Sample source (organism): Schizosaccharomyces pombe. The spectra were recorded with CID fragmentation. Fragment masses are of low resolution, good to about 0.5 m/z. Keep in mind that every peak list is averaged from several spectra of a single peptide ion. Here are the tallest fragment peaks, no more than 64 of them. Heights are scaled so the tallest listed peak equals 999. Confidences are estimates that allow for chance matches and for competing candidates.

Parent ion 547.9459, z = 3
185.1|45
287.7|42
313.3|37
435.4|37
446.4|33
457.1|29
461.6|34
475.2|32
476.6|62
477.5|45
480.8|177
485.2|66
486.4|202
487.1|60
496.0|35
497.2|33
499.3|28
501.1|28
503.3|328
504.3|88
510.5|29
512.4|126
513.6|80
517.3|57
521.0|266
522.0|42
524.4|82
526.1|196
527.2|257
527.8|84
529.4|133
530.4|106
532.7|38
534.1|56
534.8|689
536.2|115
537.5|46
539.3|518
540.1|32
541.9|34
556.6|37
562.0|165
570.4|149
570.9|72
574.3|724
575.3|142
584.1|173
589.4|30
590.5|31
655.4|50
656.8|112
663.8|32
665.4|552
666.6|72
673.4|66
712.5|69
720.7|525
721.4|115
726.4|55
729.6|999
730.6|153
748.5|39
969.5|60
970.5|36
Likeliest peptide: ALQYLHENVAGDSPK, 99%
PTMs: none
Matched intensity: 51%
Organism: Schizosaccharomyces pombe
Order taken from the database: E7-N8, D12-P14
Identified fragments:
b2+	185.1
y4+	446.4
y5+	503.3
y5+ isotope	504.3
y14+++	524.4
y10++	527.2
b9++	534.8
b10++	570.4
y6+	574.3
y6+ isotope	575.3
y11++	584.1
b5+	589.4
y12++	665.4
y7+	673.4
b6+	726.4
y13++	729.6
b14++	748.5
b8+	969.5
b8+ isotope	970.5